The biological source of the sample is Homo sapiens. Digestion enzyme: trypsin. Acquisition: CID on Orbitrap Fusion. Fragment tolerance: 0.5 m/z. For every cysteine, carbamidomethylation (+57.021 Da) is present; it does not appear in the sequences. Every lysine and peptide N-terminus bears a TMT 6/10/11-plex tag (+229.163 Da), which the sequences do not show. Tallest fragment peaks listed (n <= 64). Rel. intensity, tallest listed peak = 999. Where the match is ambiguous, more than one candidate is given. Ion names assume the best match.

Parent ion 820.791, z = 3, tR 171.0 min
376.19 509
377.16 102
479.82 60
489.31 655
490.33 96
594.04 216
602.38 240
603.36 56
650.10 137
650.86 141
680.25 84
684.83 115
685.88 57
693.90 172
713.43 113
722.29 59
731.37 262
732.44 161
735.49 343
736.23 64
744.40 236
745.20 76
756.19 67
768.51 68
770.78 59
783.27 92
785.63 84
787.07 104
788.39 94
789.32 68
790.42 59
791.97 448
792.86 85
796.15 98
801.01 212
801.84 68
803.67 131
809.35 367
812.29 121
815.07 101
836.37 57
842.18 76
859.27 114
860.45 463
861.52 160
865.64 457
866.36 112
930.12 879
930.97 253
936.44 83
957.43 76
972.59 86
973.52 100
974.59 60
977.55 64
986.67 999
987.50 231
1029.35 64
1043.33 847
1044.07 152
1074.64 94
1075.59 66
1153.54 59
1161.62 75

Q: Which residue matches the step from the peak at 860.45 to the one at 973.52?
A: The two peaks differ by 113.07; this matches leucine or isoleucine (L/I), residue mass 113.08.

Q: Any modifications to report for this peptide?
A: No modifications to list.

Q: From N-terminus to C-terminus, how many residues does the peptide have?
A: Number of residues: 17.

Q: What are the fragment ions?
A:
y1 376.19
y2 489.31
y3 602.38
y4 731.37
y5 860.45
y6 973.52
y7 1074.64
y8 1161.62
b6++ 479.82
b8++ 594.04
b10++ 693.90
b11++ 744.40
b12++ 801.01
b13++ 865.64
b14++ 930.12
b15++ 986.67
b16++ 1043.33
y4-H2O 713.43
b5-H2O 812.29
b10-H2O++ 684.83
b11-H2O++ 735.49
b12-H2O++ 791.97
b15-H2O++ 977.55
prec-H2O+++ 815.07
y1 isotope 377.16
y2 isotope 490.33
y3 isotope 603.36
y4 isotope 732.44
y5 isotope 861.52
y6 isotope 974.59
y7 isotope 1075.59

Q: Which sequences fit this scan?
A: ERGEEQVELSTIEELIK
Est. probability: 99%

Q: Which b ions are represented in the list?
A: b6, b8, b10, b11, b12, b13, b14, b15 and b16.